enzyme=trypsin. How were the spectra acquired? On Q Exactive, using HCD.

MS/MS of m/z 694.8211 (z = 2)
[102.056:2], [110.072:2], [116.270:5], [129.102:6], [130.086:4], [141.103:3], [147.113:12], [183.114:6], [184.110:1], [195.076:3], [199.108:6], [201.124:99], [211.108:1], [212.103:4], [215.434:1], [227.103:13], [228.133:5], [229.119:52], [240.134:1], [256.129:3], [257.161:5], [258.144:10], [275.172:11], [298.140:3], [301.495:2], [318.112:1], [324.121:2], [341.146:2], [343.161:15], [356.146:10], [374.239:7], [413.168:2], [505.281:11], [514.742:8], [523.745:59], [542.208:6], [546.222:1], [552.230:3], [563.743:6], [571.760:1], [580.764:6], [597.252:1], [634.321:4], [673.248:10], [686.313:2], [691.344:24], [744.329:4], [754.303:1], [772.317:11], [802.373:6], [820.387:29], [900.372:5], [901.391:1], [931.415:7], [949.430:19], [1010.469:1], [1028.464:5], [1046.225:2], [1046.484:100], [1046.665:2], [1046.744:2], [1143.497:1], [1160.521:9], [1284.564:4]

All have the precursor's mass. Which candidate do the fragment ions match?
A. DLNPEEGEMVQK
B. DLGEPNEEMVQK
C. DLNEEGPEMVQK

A. The counts of b and y ions that match are 14 for A, 8 for B and 11 for C.

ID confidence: almost certain
Explained peaks: y1 (147.11), y2 (275.17), y3 (374.24), y4 (505.28), y5 (634.32), y6 (691.34), y7 (820.39), y8 (949.43), y9 (1046.48), y9 2+ (523.75), y10 (1160.52), y10 2+ (580.76), b2 (229.12), b3 (343.16), y1-H2O (129.10), y1-NH3 (130.09), y2-H2O (257.16), y2-NH3 (258.14), y7-H2O (802.37), y8-H2O (931.42), y9-H2O (1028.46), y9-H2O 2+ (514.74), y10-NH3 (1143.50), y10-H2O 2+ (571.76), b2-H2O (211.11), b5-NH3 (552.23), a2 (201.12), precursor-NH3 2+ (686.31), NP-CO internal (184.11), PE-CO internal (199.11), NP internal (212.10), PE internal (227.10), LN internal (228.13), GEM internal (318.11), NPE internal (341.15), PEE internal (356.15), PEEG internal (413.17), PEEGE internal (542.21), PEEGEM internal (673.25), imm(E) (102.06)